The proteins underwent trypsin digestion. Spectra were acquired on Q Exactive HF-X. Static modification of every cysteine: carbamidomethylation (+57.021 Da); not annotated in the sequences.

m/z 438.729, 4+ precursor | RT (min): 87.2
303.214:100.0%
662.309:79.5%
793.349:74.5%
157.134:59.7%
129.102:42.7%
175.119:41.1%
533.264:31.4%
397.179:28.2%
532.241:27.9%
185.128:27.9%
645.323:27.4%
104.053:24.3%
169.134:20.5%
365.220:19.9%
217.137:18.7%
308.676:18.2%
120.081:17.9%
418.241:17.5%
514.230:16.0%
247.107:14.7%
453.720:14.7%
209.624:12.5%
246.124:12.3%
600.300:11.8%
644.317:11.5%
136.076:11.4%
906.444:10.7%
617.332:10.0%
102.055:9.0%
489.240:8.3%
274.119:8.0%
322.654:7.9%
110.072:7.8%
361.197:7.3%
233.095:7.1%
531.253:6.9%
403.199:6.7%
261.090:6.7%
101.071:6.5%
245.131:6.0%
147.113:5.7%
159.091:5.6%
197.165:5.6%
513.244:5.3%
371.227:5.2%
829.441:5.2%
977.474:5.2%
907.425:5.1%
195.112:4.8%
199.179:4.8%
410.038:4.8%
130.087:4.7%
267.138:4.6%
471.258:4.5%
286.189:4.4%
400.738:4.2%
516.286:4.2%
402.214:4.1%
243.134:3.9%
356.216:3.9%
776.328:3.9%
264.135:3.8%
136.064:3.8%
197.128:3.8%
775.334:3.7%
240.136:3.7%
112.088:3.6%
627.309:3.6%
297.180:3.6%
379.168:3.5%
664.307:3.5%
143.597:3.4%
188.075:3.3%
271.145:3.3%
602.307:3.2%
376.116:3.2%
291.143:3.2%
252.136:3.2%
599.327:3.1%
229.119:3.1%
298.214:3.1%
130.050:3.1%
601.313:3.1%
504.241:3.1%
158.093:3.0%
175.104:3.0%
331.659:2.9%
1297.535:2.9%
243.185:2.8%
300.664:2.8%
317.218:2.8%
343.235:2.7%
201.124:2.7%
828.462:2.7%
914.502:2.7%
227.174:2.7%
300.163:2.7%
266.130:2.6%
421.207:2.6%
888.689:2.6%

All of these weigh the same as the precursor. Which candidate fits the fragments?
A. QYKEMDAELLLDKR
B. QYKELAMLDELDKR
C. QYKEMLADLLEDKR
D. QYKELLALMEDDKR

Option: D; peptide: QYKELLALMEDDKR.

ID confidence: confident
Peak assignments: 101.071 a1, 102.055 imm. E, 104.053 imm. M, 112.088 imm. R-NH3, 136.076 imm. Y, 143.597 y2-NH3^2+, 157.134 internal LA-CO, 158.093 y1-NH3, 175.119 y1, 185.128 internal LA, 199.179 internal LL-CO, 209.624 y3^2+, 217.137 internal LM-CO, 227.174 internal LL, 233.095 internal ME-CO, 243.134 internal EL, 245.131 internal LM, 261.090 internal ME, 264.135 a2, 266.130 b4-H2O^2+, 267.138 y4^2+, 274.119 b2-H2O, 286.189 y2-NH3, 298.214 internal LLA, 303.214 y2, 322.654 y5-H2O^2+, 331.659 y5^2+, 356.216 internal ELL, 371.227 internal KEL, 376.116 internal MED, 397.179 y6^2+, 402.214 b3-H2O, 403.199 b3-NH3, 418.241 y3, 421.207 internal YKE, 453.720 y7^2+, 489.240 y8^2+, 531.253 b4-H2O, 532.241 b4-NH3, 533.264 y4, 601.313 b10-H2O^2+, 645.323 b5-NH3, 662.309 y5, 775.334 y6-H2O, 776.328 y6-NH3, 793.349 y6, 828.462 b7-H2O, 829.441 b7-NH3, 906.444 y7, 977.474 y8